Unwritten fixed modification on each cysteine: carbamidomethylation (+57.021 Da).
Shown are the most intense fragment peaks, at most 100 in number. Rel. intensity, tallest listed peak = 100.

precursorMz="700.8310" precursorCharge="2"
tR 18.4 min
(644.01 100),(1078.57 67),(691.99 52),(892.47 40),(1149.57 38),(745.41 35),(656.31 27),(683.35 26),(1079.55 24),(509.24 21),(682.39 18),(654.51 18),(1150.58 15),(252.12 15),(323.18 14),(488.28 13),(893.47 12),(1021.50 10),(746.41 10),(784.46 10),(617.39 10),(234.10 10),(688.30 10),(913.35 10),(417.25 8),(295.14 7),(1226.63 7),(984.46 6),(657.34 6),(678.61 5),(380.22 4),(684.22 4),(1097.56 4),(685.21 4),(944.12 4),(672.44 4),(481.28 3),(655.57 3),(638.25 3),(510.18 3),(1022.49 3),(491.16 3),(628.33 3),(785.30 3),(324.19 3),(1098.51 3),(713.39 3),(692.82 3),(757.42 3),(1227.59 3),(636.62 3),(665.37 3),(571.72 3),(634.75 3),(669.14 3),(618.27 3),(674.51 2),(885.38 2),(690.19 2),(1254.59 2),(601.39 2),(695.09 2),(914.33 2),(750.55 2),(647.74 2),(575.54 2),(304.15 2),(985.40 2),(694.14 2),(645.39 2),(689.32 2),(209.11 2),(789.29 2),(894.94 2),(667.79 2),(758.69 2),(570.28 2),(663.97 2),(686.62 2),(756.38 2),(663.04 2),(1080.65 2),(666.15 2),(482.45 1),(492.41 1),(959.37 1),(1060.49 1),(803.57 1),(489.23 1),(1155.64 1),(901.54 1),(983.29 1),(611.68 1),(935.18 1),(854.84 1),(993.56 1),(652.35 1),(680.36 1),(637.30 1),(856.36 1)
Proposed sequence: GGHAGEFGAEALER, probability 0.99
Mods: none; Chemical formula: C59H89N19O21; Calculated mass: 1399.6480 Da; Matched intensity: 76%; Backbone bonds with an ion: 13 of 13
Identified fragments: b3-H2O+ = 234.10, b3+ = 252.12, a4+ = 295.14, y2+ = 304.15, b4+ = 323.18, b5+ = 380.22, y3+ = 417.25, a6+ = 481.28, y4+ = 488.28, y4+ 13C = 489.23, b6-H2O+ = 491.16, b6+ = 509.24, b6+ 13C = 510.18, y5+ = 617.39, y5+ 13C = 618.27, a7+ = 628.33, b7-H2O+ = 638.25, y12++ = 644.01, b7+ = 656.31, b7+ 13C = 657.34, y13++ = 672.44, y6+ = 688.30, y6+ 13C = 689.32, p-H2O++ = 691.99, b8+ = 713.39, y7+ = 745.41, y7+ 13C = 746.41, b9+ = 784.46, b9+ 13C = 785.30, a10+ = 885.38, y8+ = 892.47, y8+ 13C = 893.47, b10+ = 913.35, b10+ 13C = 914.33, b11+ = 984.46, b11+ 13C = 985.40, y9+ = 1021.50, y9+ 13C = 1022.49, y10+ = 1078.57, b12+ = 1097.56, b12+ 13C = 1098.51, y11+ = 1149.57, y11+ 13C = 1150.58, b13+ = 1226.63, b13+ 13C = 1227.59

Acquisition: Sample from Equus caballus. The sample was digested using trypsin. MS/MS acquired on Orbitrap Fusion. The fragment scans are low resolution (about ±0.5 m/z).